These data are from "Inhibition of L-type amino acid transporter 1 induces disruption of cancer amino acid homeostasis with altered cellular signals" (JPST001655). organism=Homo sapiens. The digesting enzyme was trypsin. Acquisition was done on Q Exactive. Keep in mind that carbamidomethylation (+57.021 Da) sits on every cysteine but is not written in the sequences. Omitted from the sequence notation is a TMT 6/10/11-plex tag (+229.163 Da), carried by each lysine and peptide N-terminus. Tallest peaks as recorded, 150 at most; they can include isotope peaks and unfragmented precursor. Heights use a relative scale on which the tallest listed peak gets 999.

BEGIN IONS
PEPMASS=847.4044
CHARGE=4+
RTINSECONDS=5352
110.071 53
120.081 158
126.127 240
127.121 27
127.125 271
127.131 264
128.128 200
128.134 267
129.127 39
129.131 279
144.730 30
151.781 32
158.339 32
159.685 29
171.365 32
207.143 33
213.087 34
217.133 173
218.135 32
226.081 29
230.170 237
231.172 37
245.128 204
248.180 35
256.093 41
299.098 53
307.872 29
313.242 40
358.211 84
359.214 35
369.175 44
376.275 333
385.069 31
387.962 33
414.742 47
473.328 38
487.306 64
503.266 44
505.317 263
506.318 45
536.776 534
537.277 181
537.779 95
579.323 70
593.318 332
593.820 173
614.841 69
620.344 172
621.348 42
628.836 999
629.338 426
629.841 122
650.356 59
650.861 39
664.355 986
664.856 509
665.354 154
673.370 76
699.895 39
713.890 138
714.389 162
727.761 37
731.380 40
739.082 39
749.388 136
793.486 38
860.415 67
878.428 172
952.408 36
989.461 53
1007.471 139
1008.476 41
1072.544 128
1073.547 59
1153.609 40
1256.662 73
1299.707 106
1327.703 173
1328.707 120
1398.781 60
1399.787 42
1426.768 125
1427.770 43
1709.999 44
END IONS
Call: IRAEEEDLAAVPFLAS[+79.9663]DNEEEEDEK - 99%
Modified residues: phosphorylation on S16
Formula: C136[13C]8H227N32[15N]2O57P
Calculated monoisotopic mass: 3385.5856 Da
Precursor mass error: +0.9 ppm
Intensity explained: 89%
Cleavages seen: 12 of 24
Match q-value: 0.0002
Protein: E3 ubiquitin-protein ligase HERC2 (HERC2, O95714)
Precursor neutral mass: 3385.588 Da
Assignments:
mz,ion
376.275,y1
505.317,y2
620.344,y3
749.388,y4
878.428,y5
1007.471,y6
414.742,b5++
1072.544,b7
536.776,b7++
593.318,b8++
1256.662,b9
628.836,b9++
1327.703,b10
664.355,b10++
1426.768,b11
713.890,b11++
487.306,y2-H2O
731.380,y4-H2O
860.415,y5-H2O
989.461,y6-H2O
1299.707,a10
1398.781,a11
217.133,internal PF-CO
245.128,internal PF
358.211,internal PFL
120.081,imm. F
230.170,cleaved tag
126.127,reporter ion
127.121,reporter ion
127.125,reporter ion
127.131,reporter ion
128.128,reporter ion
128.134,reporter ion
129.127,reporter ion
129.131,reporter ion
218.135,internal PF-CO M+1
231.172,cleaved tag M+1
359.214,internal PFL M+1
506.318,y2 M+1
537.277,b7++ M+1
537.779,b7++ M+2
593.820,b8++ M+1
621.348,y3 M+1
629.338,b9++ M+1
629.841,b9++ M+2
664.856,b10++ M+1
665.354,b10++ M+2
714.389,b11++ M+1
1008.476,y6 M+1
1073.547,b7 M+1
1328.707,b10 M+1
1399.787,a11 M+1
1427.770,b11 M+1